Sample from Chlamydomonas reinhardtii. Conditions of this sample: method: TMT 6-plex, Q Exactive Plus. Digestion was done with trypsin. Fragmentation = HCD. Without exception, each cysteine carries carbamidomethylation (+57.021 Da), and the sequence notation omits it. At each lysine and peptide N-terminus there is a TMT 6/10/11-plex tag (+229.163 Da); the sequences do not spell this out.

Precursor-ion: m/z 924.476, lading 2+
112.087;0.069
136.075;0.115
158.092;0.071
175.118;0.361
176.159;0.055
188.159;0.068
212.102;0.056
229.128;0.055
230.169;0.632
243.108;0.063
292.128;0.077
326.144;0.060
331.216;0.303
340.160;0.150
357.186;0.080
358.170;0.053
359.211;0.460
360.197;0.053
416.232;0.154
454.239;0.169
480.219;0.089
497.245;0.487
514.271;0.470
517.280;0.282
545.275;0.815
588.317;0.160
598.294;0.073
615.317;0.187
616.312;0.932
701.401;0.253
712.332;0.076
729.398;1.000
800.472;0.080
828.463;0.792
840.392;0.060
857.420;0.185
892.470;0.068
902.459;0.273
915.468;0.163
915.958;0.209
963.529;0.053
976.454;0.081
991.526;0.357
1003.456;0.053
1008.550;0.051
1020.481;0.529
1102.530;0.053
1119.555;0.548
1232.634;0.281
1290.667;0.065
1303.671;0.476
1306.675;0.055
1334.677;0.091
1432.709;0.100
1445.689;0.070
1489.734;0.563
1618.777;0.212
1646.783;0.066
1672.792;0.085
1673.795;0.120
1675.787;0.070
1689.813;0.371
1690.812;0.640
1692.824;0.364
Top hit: EGEAIVYQNTPGGQR (prob. 0.99)
Modifications: only the fixed ones
Chemical formula: C76[13C]4H127N22[15N]O27
Order not fixed by the main ion series: Q8-N9, P11-G12, G13-Q14
Peak assignments: 175.118 is y1, 360.197 is y3, 514.271 is y5, 615.317 is y6, 857.420 is y8, 1020.481 is y9, 1119.555 is y10, 1232.634 is y11, 1303.671 is y12, 1432.709 is y13, 1489.734 is y14, 359.211 is b1, 416.232 is b2, 545.275 is b3, 616.312 is b4, 729.398 is b5, 828.463 is b6, 991.526 is b7, 1334.677 is b10, 158.092 is y1-17, 497.245 is y5-17, 712.332 is y7-17, 840.392 is y8-17, 1003.456 is y9-17, 1102.530 is y10-17, 331.216 is a1, 517.280 is a3, 588.317 is a4, 701.401 is a5, 800.472 is a6, 963.529 is a7, 1306.675 is a10, 915.468 is prec-18(2+), 915.958 is prec-17(2+), 212.102 is internal-PGG, 243.108 is internal-QN, 292.128 is internal-YQ, 340.160 is internal-PGGQ, 112.087 is immonium R-17, 136.075 is immonium Y, 230.169 is tag ion